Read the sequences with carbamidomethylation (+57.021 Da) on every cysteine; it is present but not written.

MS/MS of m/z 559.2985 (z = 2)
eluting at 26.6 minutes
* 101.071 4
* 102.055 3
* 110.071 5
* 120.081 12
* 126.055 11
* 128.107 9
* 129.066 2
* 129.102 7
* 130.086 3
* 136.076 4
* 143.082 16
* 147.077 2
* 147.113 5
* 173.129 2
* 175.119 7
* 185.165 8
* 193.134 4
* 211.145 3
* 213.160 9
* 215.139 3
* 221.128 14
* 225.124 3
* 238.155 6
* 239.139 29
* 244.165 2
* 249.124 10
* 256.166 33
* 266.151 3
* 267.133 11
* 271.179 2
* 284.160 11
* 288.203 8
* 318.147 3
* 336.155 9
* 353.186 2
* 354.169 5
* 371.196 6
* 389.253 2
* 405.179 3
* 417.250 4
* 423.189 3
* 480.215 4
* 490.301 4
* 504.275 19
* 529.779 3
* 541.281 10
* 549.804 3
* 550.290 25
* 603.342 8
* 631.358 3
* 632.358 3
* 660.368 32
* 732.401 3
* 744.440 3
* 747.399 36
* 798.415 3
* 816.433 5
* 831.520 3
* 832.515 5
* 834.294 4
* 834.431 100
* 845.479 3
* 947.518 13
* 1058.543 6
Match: (ac)-QLSSGVSEIR
Match probability: 99%
Modifications: acetylation on the N-terminus; Calculated monoisotopic mass: 1116.5775 Da; Error: +4.4 ppm; From protein: Heat shock protein beta-1 (HSPB1, P04792); Measured neutral mass: 1116.582 Da; Residues the ladder does not order: none
Fragment assignments:
101.071  imm(Q)
102.055  imm(E)
143.082  a1
175.119  y1
256.166  a2
266.151  b2-H2O
267.133  b2-NH3
271.179  y2-NH3
284.160  b2
288.203  y2
353.186  b3-H2O
354.169  b3-NH3
371.196  b3
417.250  y3
504.275  y4
550.290  precursor-H2O 2+
603.342  y5
660.368  y6
747.399  y7
834.431  y8
947.518  y9

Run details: This sample is of Homo sapiens origin. The digest was prepared with trypsin. The spectra were recorded with HCD fragmentation.